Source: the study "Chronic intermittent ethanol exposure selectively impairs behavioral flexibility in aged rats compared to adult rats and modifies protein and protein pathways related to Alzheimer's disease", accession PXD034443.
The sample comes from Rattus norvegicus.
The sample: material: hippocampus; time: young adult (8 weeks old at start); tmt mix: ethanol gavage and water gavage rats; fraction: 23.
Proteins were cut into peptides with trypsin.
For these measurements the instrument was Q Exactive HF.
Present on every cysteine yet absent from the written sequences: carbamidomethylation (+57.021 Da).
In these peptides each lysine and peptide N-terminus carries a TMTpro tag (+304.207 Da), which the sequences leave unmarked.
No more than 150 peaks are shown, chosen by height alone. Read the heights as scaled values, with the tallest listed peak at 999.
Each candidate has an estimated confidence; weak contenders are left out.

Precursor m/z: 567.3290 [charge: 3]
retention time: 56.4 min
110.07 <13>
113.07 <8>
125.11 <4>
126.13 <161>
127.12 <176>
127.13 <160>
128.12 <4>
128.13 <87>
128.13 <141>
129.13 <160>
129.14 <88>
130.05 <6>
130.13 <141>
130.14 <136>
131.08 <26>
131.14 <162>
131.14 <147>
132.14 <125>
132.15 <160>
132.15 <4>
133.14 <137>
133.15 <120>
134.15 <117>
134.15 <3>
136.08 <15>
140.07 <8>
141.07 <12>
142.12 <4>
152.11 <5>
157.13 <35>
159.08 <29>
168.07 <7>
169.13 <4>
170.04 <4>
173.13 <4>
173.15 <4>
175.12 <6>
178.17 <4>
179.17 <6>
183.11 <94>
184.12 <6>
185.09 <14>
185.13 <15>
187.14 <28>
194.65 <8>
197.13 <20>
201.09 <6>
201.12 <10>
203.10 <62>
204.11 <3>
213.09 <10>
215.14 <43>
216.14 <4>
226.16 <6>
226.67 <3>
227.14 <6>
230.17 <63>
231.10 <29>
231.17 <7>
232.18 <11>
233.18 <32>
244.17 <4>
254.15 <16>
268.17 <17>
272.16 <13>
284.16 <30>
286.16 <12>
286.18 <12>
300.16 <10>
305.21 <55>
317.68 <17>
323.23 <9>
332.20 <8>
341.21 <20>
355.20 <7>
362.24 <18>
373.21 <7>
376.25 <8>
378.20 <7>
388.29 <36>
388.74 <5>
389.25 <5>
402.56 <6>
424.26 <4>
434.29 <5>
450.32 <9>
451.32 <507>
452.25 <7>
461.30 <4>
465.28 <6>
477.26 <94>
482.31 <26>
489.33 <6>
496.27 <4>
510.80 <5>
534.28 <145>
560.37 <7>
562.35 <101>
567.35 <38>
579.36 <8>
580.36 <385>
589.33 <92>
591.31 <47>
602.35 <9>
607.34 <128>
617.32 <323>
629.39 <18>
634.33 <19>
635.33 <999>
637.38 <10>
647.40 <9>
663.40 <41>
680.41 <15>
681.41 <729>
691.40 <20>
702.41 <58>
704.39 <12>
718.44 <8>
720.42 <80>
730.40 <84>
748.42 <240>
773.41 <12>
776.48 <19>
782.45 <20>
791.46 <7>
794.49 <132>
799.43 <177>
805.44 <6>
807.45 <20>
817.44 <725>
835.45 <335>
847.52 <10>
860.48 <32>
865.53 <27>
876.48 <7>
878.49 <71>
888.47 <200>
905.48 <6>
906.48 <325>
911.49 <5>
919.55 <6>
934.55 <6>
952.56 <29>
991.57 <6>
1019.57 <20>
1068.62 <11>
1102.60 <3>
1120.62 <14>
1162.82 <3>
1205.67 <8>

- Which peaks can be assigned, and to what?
  reporter at 126.13 | reporter at 127.12 | reporter at 127.13 | reporter at 128.12 | reporter at 128.13 | reporter at 128.13 | reporter at 129.13 | reporter at 129.14 | reporter at 130.13 | reporter at 130.14 | internal GT-CO at 131.08 | reporter at 131.14 | reporter at 131.14 | reporter at 132.14 | reporter at 132.15 | reporter at 132.15 | reporter at 133.14 | reporter at 133.15 | reporter at 134.15 | reporter at 134.15 | internal GT-H2O at 141.07 | internal AI-CO at 157.13 | internal GT at 159.08 | internal IS-CO at 173.13 | internal IS-H2O at 183.11 | internal IS-H2O iso1 at 184.12 | internal AI at 185.13 | internal TI-CO at 187.14 | internal TI-H2O at 197.13 | internal IS at 201.12 | internal TE-CO at 203.10 | internal TE-CO iso1 at 204.11 | internal TE-H2O at 213.09 | internal TI at 215.14 | internal TI iso1 at 216.14 | y1^2+ at 226.16 | y1^2+ iso1 at 226.67 | internal TE at 231.10 | internal GTI-H2O at 254.15 | internal AIT-H2O at 268.17 | internal GTI at 272.16 | internal AIT at 286.18 | whole tag at 305.21 | y3-H2O^2+ at 332.20 | y3^2+ at 341.21 | b1 at 362.24 | internal TISA at 373.21 | y4-H2O^2+ at 388.74 | y5-H2O^2+ at 424.26 | y1-NH3 at 434.29 | y1 at 451.32 | b2 at 477.26 | b3 at 534.28 | y2-H2O at 562.35 | y2 at 580.36 | a4 at 607.34 | b4-H2O at 617.32 | b4 at 635.33 | y3-H2O at 663.40 | y3 at 681.41 | a5 at 720.42 | b5-H2O at 730.40 | b5 at 748.42 | y4-H2O at 776.48 | y4 at 794.49 | a6 at 807.45 | b6-H2O at 817.44 | b6 at 835.45 | y5-H2O at 847.52 | y5 at 865.53 | a7 at 878.49 | b7-H2O at 888.47 | b7 at 906.48 | y6-H2O at 934.55 | y6 at 952.56 | a8 at 991.57 | b8 at 1019.57 | b9-H2O at 1102.60 | b9 at 1120.62

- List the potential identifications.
  GDGTISAITEK
Assignment confidence: very strong
Other candidates: none close

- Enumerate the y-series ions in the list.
  y1, y2, y3, y4, y5 and y6.

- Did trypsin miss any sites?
  Missed cleavages: none.

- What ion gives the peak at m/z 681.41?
  m/z 681.41 represents y3, namely the last 3 residues (TEK), charge 1+.